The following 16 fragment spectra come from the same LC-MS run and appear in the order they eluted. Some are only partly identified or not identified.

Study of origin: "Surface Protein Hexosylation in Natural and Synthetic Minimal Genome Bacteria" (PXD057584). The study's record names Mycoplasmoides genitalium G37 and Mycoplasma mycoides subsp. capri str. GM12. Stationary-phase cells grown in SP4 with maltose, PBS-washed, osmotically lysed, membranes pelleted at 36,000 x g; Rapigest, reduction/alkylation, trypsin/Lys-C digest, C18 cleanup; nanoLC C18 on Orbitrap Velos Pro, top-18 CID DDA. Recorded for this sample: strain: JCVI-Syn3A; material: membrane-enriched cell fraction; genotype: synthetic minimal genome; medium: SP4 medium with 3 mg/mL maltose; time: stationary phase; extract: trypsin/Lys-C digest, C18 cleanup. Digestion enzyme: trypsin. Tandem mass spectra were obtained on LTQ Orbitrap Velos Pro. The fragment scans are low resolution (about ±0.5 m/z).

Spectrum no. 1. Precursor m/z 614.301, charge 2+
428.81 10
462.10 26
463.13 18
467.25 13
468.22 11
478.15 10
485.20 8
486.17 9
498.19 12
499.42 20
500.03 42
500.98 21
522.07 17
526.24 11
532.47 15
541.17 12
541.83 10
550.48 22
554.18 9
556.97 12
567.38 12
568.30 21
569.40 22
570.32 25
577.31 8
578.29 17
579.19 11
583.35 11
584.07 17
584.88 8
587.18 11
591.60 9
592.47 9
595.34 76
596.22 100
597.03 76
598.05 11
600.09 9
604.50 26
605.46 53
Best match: KPGSTEEHTNK - 0.35
Measured neutral mass: 1226.587 Da
Peak assignments: 605.46 parent-H2O(2+)

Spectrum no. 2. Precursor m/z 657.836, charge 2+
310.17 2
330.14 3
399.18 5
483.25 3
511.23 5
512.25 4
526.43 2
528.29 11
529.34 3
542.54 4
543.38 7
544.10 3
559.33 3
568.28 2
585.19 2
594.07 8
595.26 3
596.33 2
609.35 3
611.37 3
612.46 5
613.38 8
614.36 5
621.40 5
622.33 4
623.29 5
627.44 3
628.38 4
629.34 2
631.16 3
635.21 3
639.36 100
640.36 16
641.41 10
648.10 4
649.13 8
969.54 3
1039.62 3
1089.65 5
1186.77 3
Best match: KPSGDQNQAIEK - 0.70
Measured neutral mass: 1313.657 Da
Peak assignments: 594.07 y11(2+) | 613.38 b6 | 649.13 parent-H2O(2+) | 1039.62 b10 | 1089.65 y10 | 1186.77 y11

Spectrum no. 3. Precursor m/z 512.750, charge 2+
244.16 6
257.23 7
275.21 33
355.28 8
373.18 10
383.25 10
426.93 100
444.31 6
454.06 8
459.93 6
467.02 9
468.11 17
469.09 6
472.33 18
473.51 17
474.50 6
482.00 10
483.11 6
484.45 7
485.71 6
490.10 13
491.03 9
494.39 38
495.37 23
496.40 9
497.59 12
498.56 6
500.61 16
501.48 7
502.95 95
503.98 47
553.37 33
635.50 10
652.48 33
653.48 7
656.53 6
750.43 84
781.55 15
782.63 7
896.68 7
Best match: GN(+0.98)AEVYDKK - 0.98
Bond coverage: 6 of 8 | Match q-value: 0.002 | Measured neutral mass: 1023.485 Da | Order taken from the database: Y6-D7
Peak assignments: 244.16 b3 | 257.23 y2-H2O | 275.21 y2 | 355.28 b4-H2O | 373.18 b4 | 426.93 y7(2+) | 444.31 a5 | 472.33 b5 | 484.45 y8(2+) | 553.37 y4 | 635.50 b6 or y5-NH3 | 652.48 y5 | 653.48 y5 13C | 750.43 b7 | 781.55 y6 | 782.63 y6 13C

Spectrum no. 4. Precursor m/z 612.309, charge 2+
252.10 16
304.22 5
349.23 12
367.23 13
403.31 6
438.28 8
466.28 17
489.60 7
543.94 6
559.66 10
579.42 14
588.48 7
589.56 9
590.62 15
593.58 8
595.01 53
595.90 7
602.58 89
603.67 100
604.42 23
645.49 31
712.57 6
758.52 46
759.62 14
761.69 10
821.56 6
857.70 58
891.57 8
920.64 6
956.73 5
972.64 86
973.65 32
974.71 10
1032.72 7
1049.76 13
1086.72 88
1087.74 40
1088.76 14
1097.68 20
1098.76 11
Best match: HNDVLNQVER - 0.99
Bond coverage: 8 of 9 | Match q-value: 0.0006 | Measured neutral mass: 1222.603 Da | Peptide ends: one end was not made by the enzyme | Order taken from the database: N6-Q7
Peak assignments: 252.10 b2 | 304.22 y2 | 349.23 b3-H2O | 367.23 b3 | 403.31 y3 | 438.28 a4 | 466.28 b4 | 543.94 y9(2+) | 579.42 b5 | 603.67 parent-H2O(2+) | 645.49 y5 | 758.52 y6 | 759.62 y6 13C | 821.56 b7 | 857.70 y7 | 920.64 b8 | 972.64 y8 | 973.65 y8 13C | 1032.72 b9-NH3 | 1049.76 b9 | 1086.72 y9 | 1087.74 y9 13C

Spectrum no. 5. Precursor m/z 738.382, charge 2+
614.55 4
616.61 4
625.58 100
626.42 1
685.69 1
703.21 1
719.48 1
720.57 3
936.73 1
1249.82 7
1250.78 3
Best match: LIPTDSSGQDLTTK - 0.55
Measured neutral mass: 1474.749 Da
Peak assignments: 625.58 y12(2+) | 1249.82 y12 | 1250.78 y12 13C

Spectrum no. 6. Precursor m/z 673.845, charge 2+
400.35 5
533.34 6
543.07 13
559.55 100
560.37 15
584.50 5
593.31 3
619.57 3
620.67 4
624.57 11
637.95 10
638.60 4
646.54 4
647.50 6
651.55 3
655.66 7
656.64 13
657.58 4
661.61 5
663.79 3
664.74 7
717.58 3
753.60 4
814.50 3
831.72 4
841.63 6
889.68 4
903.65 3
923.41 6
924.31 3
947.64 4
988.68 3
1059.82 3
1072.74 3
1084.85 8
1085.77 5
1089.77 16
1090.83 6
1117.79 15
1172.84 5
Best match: (+57.02)-SLGSNNAINMIR - 0.35
Measured neutral mass: 1345.675 Da
Peak assignments: 533.34 y4 | 646.54 y5 | 717.58 y6 | 831.72 y7 | 1059.82 b10 | 1072.74 y10-NH3 | 1089.77 y10 | 1090.83 y10 13C | 1172.84 b11

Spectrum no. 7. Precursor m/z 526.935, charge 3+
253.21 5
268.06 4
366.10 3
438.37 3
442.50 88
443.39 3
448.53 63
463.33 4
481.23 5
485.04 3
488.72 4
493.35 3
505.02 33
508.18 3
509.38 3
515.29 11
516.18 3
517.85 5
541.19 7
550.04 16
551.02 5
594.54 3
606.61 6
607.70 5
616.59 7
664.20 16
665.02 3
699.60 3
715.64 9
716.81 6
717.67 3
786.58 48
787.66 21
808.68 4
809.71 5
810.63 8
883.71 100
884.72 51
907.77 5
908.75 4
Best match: DHIDIPTGHELGFK - 0.90
Bond coverage: 3 of 13 | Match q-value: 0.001 | Measured neutral mass: 1577.783 Da | Peptide ends: one end was not made by the enzyme | Order taken from the database: D1-H2, I3-D4, P6-K14
Peak assignments: 253.21 b2 | 463.33 b4-H2O | 481.23 b4 | 493.35 y9(2+) | 550.04 y10(2+) | 594.54 b5 | 664.20 y12(2+)

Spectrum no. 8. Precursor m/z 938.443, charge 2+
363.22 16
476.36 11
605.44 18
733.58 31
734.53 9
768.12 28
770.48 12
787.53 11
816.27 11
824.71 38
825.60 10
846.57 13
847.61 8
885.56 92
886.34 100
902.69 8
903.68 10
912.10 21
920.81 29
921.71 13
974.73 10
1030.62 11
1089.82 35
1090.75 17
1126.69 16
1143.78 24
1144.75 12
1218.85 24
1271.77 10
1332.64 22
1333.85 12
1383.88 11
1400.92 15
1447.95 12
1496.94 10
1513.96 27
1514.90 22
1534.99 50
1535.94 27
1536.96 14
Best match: DLISDNEDQIQQ(+0.98)ITDK - 0.95
Bond coverage: 12 of 15 | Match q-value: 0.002 | Measured neutral mass: 1874.871 Da | Order taken from the database: D1-L2, T14-K16
Peak assignments: 363.22 y3 | 476.36 y4 | 605.44 y5 | 733.58 y6 | 734.53 y6 13C | 768.12 y13(2+) | 770.48 b7-NH3 | 787.53 b7 | 824.71 y14(2+) | 846.57 y7 | 847.61 y7 13C | 885.56 b8-NH3 | 902.69 b8 | 974.73 y8 | 1030.62 b9 | 1089.82 y9 | 1090.75 y9 13C | 1126.69 b10-NH3 | 1143.78 b10 | 1144.75 b10 13C | 1218.85 y10 | 1271.77 b11 | 1332.64 y11 | 1383.88 b12-NH3 | 1400.92 b12 | 1447.95 y12 | 1496.94 b13-NH3 | 1513.96 b13 | 1514.90 b13 13C | 1534.99 y13 | 1535.94 y13 13C

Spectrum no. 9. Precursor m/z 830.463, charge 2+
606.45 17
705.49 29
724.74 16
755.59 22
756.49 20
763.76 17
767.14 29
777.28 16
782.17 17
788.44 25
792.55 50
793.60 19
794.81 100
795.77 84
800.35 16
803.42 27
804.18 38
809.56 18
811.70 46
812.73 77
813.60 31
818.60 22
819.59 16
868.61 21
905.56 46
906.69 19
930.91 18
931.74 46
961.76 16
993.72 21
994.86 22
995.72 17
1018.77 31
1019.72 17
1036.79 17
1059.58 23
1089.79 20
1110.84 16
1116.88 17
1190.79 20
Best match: LINETAIISVVSSE(+57.02)K - 0.65
Measured neutral mass: 1658.911 Da
Peak assignments: 606.45 y5 | 705.49 y6 | 755.59 b7 | 792.55 y7 | 793.60 y7 13C | 868.61 b8 | 905.56 y8 | 906.69 y8 13C | 1018.77 y9 | 1019.72 y9 13C | 1036.79 b10-H2O | 1089.79 y10 | 1190.79 y11

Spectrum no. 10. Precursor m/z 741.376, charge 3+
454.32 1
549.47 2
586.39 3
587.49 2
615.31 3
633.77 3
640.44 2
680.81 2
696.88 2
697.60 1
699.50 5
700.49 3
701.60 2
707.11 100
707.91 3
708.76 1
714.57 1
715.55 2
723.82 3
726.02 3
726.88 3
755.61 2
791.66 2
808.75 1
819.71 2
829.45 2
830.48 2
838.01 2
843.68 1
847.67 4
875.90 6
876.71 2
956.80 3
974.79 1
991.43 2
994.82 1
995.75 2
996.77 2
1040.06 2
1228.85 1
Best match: (+57.02)-IASSIGDQQSALFGQLC(+57.02)LEK - 0.20; or IASSIGD(+57.02)QQSALFGQLC(+57.02)LEK - 0.05
Measured neutral mass: 2221.106 Da
Peak assignments (top candidate): 586.39 b6 | 615.31 b12(2+) | 633.77 y11(2+) | 991.43 y18(2+)

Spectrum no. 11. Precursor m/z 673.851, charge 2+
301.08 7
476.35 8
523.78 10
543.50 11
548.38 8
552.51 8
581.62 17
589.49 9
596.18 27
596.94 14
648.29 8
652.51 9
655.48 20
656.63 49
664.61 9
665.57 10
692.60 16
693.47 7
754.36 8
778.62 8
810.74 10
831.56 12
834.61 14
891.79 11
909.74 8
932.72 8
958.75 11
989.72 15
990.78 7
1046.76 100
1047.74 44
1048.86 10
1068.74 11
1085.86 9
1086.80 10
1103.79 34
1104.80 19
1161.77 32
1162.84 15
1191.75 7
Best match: NADPASVVFDAIK - 0.55
Measured neutral mass: 1345.687 Da
Peak assignments: 301.08 b3 | 581.62 y11(2+) | 655.48 b7 | 692.60 y6 | 693.47 y6 13C | 754.36 b8 | 932.72 y9-NH3 | 1046.76 y10 | 1047.74 y10 13C | 1161.77 y11 | 1162.84 y11 13C

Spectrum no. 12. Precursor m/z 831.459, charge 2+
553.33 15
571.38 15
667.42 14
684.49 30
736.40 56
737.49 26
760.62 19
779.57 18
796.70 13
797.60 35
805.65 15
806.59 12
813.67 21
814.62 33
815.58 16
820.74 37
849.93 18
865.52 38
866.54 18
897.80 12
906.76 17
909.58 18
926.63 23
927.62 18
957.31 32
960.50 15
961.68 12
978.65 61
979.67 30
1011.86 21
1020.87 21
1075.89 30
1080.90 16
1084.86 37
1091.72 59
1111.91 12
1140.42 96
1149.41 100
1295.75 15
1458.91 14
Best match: unassigned
Measured neutral mass: 1660.903 Da

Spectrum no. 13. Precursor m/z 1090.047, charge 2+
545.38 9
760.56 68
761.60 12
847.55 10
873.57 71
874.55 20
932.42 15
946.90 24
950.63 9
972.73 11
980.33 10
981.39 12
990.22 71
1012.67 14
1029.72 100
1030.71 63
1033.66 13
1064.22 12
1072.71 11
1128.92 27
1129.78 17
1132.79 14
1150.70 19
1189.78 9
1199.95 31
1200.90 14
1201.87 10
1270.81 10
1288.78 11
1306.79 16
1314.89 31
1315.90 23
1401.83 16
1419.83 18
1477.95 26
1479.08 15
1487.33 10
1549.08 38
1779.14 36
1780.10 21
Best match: TVSLN(+0.98)DAYDAVGVISQAVNNK - 0.95
Bond coverage: 13 of 20 | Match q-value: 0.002 | Measured neutral mass: 2178.079 Da | Order taken from the database: T1-V2, N5-D6, S15-Q16, A17-K21
Peak assignments: 545.38 y5 | 760.56 y7 | 761.60 y7 13C | 847.55 b8-H2O | 873.57 y8 | 874.55 y8 13C | 946.90 y18(2+) | 972.73 y9 | 981.39 y19-H2O(2+) | 990.22 y19(2+) | 1012.67 y10-NH3 | 1029.72 y10 | 1030.71 y10 13C | 1033.66 b10-H2O | 1128.92 y11 | 1129.78 y11 13C | 1150.70 b11 | 1189.78 b12-H2O | 1199.95 y12 | 1200.90 y12 13C | 1288.78 b13-H2O | 1306.79 b13 | 1314.89 y13 | 1315.90 y13 13C | 1401.83 b14-H2O | 1419.83 b14 | 1477.95 y14 | 1479.08 y14 13C | 1549.08 y15 | 1779.14 y17 | 1780.10 y17 13C

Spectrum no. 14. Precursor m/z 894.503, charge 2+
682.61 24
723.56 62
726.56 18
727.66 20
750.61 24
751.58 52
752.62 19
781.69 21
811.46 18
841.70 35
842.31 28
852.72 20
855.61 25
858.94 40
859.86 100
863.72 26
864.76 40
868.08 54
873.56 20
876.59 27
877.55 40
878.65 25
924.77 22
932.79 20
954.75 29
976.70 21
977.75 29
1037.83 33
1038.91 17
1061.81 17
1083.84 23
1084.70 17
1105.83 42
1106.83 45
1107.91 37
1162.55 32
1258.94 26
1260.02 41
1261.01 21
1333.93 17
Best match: IILDNIELITN(+0.98)STISK - 0.75
Measured neutral mass: 1786.991 Da
Peak assignments: 682.61 b6 | 751.58 y7 | 752.62 y7 13C | 781.69 y14(2+) | 864.76 y8 | 924.77 b8 | 977.75 y9 | 1037.83 b9 | 1038.91 b9 13C | 1106.83 y10 | 1107.91 y10 13C | 1333.93 y12

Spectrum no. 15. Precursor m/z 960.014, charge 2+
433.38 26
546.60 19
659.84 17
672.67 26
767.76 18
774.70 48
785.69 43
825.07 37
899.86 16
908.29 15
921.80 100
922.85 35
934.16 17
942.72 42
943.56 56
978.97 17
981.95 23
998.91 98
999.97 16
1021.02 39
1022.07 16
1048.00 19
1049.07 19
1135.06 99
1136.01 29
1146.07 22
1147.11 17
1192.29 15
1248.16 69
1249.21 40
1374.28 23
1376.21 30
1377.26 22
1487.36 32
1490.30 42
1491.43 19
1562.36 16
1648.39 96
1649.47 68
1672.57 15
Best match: (+57.02)-TISANQLNVFDLLNATK - 0.55
Measured neutral mass: 1918.013 Da
Peak assignments: 433.38 y4 | 546.60 y5 | 659.84 y6 | 672.67 b6 | 767.76 b7-H2O | 774.70 y7 | 785.69 b7 | 899.86 b8 | 921.80 y8 | 922.85 y8 13C | 981.95 b9-NH3 | 998.91 b9 | 999.97 b9 13C | 1021.02 y9 | 1022.07 y9 13C | 1135.06 y10 | 1136.01 y10 13C | 1146.07 b10 | 1147.11 b10 13C | 1248.16 y11 | 1249.21 y11 13C | 1376.21 y12 | 1377.26 y12 13C

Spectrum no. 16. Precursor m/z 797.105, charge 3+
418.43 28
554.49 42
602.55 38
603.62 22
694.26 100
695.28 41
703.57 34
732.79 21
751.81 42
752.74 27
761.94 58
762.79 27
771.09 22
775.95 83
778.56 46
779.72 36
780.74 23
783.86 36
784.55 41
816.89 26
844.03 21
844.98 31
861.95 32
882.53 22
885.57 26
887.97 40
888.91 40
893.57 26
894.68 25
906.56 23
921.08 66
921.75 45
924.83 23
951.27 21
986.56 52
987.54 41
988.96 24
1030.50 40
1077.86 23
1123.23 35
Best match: ITVYQNNDLAAQ(+0.98)GIALTALSLAK - 0.25; or ITVYQNN(+0.98)DLAAQGIALTALSLAK - 0.25; or ITVYQN(+0.98)NDLAAQGIALTALSLAK - 0.20; or ITVYQ(+0.98)NNDLAAQGIALTALSLAK - 0.20
Measured neutral mass: 2388.293 Da
Peak assignments (top candidate): 418.43 y4 | 602.55 y6 | 703.57 y7 | 751.81 b14(2+) | 816.89 y8 | 844.03 b16(2+) | 885.57 b17-H2O(2+) | 921.08 b18-H2O(2+) | 986.56 b19(2+) | 1030.50 b20(2+) | 1077.86 b21-H2O(2+)